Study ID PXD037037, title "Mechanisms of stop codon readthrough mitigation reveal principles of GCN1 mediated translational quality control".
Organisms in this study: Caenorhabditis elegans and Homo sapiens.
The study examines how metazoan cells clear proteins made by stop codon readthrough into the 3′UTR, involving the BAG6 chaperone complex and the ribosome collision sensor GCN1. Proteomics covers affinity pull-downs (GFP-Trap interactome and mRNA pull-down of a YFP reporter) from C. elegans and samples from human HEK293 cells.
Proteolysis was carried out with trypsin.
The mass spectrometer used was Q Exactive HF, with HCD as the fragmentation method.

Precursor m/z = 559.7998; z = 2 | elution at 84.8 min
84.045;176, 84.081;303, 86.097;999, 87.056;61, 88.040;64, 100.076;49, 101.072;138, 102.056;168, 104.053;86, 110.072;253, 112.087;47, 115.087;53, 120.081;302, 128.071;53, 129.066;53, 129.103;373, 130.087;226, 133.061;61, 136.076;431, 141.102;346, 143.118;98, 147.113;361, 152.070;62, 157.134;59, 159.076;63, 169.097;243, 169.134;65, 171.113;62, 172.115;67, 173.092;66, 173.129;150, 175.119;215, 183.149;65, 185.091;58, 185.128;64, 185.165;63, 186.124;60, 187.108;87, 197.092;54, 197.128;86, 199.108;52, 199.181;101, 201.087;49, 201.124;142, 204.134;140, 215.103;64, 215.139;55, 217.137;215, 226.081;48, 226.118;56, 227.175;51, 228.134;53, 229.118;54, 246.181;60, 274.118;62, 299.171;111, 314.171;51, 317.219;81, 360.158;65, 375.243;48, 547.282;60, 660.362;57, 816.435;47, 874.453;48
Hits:
- MIDVLAANSGK | near certain, 99%
PTMs: none
Chemical formula: C47H83N13O16S
Theoretical neutral mass: 1117.5801 Da
Precursor mass error: +4.4 ppm
Bonds covered: 6 of 10
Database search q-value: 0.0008
Protein: RNA helicase (ddx-46, Q965K2)
Protein positions: 438-448
Peaks accounted for: 84.081: K-NH3 immonium; 86.097: L/I immonium; 87.056: N immonium; 88.040: D immonium; 104.053: M immonium; 129.103: y1-H2O; 130.087: y1-NH3; 147.113: y1; 186.124: y2-H2O; 187.108: y2-NH3; 204.134: y2; 217.137: a2; 360.158: b3; 547.282: y6; 660.362: y7; 874.453: y9